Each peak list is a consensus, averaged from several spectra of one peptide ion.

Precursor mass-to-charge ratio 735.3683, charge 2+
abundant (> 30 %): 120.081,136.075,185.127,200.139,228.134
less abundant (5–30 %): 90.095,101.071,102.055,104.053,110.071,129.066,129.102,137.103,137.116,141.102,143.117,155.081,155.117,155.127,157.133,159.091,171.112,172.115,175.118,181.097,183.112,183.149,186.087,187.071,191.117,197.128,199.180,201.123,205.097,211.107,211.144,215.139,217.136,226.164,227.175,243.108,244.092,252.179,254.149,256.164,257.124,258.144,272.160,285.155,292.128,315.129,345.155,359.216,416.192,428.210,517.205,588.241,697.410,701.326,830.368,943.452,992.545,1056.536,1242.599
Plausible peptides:
- NIGEILELAGC(cam)DR(+10), probability 99%
PTMs: carbamidomethylation on C11 and a heavy SILAC label on R13
Formula: C54[13C]6H102N14[15N]4O22S
Monoisotopic mass: 1468.7219 Da
Matched intensity: 33%
Cleavages seen: 9 of 12
Protein: Transaldolase B (talB, P0A870)
Protein's organism: Escherichia coli
Fragment annotation: 200.139 a2 | 185.127 y1 | 228.134 b2 | 943.452 y8 | 701.326 y6 | 830.368 y7 | 1242.599 y11 | 588.241 y5 | 517.205 y4 | 1056.536 y9 | 102.055 E immonium | 285.155 b3 | 211.107 b2-NH3 | 992.545 b10-H2O

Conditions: In terms of species, the sample is from Escherichia coli. For these spectra the fragmentation method was HCD.